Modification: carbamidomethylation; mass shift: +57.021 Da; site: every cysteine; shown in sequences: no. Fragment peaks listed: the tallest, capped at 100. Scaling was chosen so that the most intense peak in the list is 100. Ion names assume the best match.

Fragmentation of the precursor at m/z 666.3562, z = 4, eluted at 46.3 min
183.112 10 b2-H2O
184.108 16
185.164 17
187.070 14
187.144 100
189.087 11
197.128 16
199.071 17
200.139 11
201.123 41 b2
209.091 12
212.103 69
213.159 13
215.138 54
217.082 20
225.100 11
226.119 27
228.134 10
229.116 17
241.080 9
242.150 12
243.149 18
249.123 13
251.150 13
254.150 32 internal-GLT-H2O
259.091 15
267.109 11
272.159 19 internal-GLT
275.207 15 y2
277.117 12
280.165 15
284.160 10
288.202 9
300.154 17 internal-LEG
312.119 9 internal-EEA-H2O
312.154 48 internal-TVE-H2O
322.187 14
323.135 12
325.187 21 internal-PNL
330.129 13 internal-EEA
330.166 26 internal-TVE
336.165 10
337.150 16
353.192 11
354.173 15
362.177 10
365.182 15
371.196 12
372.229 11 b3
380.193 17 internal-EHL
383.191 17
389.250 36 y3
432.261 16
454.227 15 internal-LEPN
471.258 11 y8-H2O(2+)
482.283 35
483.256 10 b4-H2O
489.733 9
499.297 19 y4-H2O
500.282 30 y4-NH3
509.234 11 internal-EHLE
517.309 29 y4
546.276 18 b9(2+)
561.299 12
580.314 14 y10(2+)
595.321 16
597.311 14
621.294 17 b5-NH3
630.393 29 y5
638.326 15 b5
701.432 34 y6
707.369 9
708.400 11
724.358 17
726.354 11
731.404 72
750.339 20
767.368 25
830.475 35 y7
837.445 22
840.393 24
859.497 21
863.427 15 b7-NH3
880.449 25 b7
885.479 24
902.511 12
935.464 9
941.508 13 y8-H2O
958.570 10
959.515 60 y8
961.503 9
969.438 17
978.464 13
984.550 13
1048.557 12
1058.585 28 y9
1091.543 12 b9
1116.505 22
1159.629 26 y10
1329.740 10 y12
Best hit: ISK[Carbamyl]EHLEPNLEGLTVEEAIQNKK
Probability: 80%
Measured neutral mass: 2661.396 Da

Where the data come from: Proteins were digested with trypsin. Fragment ions were generated by HCD.